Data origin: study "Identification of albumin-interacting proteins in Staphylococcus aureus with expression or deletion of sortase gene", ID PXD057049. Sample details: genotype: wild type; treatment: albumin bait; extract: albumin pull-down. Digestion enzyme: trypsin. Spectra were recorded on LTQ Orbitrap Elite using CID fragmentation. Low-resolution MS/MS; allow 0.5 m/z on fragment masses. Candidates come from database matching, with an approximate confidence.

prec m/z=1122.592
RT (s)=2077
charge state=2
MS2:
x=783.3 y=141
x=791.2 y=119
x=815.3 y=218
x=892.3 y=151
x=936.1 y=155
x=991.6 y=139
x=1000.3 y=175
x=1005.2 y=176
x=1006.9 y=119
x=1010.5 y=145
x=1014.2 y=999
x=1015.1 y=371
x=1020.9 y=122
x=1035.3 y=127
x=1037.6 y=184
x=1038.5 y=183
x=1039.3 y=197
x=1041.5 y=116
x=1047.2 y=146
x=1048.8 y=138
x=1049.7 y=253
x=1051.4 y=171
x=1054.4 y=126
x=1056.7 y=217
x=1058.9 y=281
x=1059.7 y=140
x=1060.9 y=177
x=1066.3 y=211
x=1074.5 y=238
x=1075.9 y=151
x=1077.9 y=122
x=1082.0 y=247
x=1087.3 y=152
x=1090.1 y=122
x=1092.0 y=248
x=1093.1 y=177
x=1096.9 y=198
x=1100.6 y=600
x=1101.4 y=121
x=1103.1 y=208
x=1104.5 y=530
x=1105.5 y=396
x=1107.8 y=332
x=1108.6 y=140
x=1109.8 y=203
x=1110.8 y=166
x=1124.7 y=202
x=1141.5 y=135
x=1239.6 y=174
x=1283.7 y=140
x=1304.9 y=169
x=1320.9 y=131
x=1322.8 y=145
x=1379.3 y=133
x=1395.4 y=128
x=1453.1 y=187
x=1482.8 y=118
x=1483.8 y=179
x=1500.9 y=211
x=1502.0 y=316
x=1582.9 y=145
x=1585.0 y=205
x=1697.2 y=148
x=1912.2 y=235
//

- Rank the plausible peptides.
  MIEIEKPRIETIEISEDAK - 99%

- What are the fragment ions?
  791.2  y7
1500.9  y13
936.1  y16++
1239.6  b10
1582.9  b13
1014.2  b17++
1482.8  y13-H2O
1483.8  y13-NH3
1322.8  b11-H2O